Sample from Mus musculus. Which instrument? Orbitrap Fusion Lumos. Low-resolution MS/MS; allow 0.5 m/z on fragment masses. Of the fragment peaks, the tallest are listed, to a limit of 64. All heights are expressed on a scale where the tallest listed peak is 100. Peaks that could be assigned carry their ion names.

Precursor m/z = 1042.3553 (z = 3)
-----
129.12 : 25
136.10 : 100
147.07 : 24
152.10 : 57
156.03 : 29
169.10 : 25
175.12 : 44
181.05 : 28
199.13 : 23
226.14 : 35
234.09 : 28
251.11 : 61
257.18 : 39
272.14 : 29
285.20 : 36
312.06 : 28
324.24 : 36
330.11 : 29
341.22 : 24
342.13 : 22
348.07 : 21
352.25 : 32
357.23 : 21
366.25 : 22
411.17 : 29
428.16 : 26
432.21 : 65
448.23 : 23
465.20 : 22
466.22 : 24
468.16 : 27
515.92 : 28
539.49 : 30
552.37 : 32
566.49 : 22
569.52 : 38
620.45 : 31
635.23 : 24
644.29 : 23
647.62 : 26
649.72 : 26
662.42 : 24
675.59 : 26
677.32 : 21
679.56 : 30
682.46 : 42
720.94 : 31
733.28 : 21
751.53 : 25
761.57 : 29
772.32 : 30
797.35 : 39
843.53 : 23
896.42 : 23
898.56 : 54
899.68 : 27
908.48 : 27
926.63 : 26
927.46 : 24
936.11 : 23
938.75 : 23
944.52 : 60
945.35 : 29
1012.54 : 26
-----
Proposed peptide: unassigned